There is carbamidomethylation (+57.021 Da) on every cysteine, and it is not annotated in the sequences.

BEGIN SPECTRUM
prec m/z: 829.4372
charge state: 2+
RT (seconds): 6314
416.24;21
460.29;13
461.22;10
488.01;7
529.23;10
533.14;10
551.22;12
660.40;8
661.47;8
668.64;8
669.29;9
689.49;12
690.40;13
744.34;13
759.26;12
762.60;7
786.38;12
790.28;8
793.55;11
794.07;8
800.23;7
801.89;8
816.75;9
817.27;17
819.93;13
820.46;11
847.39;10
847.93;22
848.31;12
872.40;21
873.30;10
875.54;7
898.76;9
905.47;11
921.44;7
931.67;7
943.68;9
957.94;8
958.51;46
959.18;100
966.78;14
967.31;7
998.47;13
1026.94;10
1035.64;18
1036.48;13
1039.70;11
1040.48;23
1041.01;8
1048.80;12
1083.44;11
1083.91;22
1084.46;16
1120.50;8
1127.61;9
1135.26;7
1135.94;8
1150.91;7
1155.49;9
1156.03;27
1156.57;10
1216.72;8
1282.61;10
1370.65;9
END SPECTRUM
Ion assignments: y3 at 416.24, y4 at 529.23, y6 at 786.38, y14++ at 794.07, b8 at 759.26, b9 at 872.40, b13 at 1370.65, precursor-H2O++ at 820.46, b9 M+1 at 873.30
Sequence: AASALESEIEQLQIR
Est. probability: 90%
Modified residues: none | Formula: C70H120N20O26 | Theoretical neutral mass: 1656.8683 Da | Explained intensity: 13% | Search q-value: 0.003 | Protein: LisH domain-containing protein (AB1Y20_019830, A0AB34JS06) | Residues: 30-44

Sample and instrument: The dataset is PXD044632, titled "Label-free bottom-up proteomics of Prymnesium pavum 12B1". Species sampled: Prymnesium parvum. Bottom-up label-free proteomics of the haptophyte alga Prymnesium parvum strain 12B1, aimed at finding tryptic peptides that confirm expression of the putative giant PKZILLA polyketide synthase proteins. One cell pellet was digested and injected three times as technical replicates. Sample conditions: strain: 12B1; material: lyophilized cell pellet; extract: tryptic peptides (urea/SDS lysate). Digestion was done with trypsin. Spectra were acquired by CID fragmentation; the instrument was Orbitrap Fusion. Low-resolution MS/MS; allow 0.5 m/z on fragment masses.